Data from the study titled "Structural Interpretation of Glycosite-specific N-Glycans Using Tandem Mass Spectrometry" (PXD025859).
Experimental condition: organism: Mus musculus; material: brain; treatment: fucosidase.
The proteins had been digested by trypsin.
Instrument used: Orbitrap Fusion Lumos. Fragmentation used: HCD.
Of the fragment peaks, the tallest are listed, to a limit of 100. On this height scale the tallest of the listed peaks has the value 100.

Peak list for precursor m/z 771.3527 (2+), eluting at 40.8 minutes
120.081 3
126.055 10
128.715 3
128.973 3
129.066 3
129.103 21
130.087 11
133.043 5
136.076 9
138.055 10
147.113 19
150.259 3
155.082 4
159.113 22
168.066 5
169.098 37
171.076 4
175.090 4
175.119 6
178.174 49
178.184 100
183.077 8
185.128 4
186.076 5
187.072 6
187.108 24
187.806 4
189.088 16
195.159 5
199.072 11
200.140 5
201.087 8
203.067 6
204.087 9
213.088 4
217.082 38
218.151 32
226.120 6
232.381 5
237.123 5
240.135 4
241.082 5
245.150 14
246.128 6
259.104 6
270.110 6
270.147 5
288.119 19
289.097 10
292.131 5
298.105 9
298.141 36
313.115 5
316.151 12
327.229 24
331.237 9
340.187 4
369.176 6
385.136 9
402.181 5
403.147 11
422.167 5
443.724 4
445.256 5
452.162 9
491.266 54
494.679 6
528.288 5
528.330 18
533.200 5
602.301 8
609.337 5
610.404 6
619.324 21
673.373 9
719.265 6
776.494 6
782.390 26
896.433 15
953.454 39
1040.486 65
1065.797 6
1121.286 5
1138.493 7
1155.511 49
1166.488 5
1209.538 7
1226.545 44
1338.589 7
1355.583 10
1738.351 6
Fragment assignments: 129.103 -> y1-H2O, 130.087 -> y1-NH3, 133.043 -> immonium C(cam), 136.076 -> immonium Y, 147.113 -> y1, 159.113 -> a2, 169.098 -> b2-H2O, 183.077 -> int. EA-H2O, 185.128 -> int. IA, 187.072 -> int. AD, 187.108 -> b2, 189.088 -> int. SE-CO, 199.072 -> int. SE-H2O, 200.140 -> y2-H2O, 201.087 -> int. EA, 203.067 -> int. DS, 217.082 -> int. SE, 218.151 -> y2, 259.104 -> int. SGN, 270.110 -> int. SEA-H2O, 288.119 -> int. SEA, 289.097 -> int. QC(cam), 292.131 -> int. YQ, 298.141 -> b3-H2O, 316.151 -> b3, 331.237 -> y3, 369.176 -> b4-H2O, 402.181 -> int. QC(cam)I, 403.147 -> int. SEAD, 422.167 -> int. SGNY, 452.162 -> int. YQC(cam), 491.266 -> y4, 602.301 -> y5-NH3, 619.324 -> y5, 782.390 -> y6, 896.433 -> y7, 953.454 -> y8, 1040.486 -> y9, 1138.493 -> y10-NH3, 1155.511 -> y10, 1226.545 -> y11, 1355.583 -> y12
Top hit: VSEADSGNYQC(cam)IAK 0.99
Mods: carbamidomethylation on C11; Precursor error: +5.2 ppm; Explained intensity: 63%; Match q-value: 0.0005; Observed mass: 1540.691 Da; Cleavage: one end was not made by the enzyme; Residues whose order the peaks leave open: V1-S2